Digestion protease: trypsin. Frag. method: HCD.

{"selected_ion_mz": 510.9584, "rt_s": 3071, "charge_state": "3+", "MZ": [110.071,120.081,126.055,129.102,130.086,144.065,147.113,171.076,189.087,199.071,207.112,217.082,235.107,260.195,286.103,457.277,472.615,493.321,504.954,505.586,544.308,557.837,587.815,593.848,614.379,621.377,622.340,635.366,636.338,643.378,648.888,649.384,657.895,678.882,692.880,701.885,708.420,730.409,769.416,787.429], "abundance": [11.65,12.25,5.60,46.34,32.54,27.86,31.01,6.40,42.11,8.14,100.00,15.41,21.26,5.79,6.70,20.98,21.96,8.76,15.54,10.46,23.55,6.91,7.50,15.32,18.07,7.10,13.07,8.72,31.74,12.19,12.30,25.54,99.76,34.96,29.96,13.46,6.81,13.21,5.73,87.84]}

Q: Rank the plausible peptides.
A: DTSLETRRQLALK
Posterior probability: 99%

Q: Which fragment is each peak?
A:
m/z 657.895: y11(2+)
m/z 129.102: y1-H2O
m/z 189.087: a2
m/z 130.086: y1-NH3
m/z 636.338: b11(2+)
m/z 147.113: y1
m/z 692.880: b12(2+)
m/z 649.384: y11-NH3(2+)
m/z 472.615: y12(3+)
m/z 614.379: y10(2+)
m/z 504.954: precursor-H2O(3+)
m/z 217.082: b2
m/z 648.888: y11-H2O(2+)
m/z 493.321: y8(2+)
m/z 199.071: b2-H2O
m/z 557.837: y9(2+)
m/z 708.420: y12(2+)
m/z 286.103: b3-H2O
m/z 260.195: y2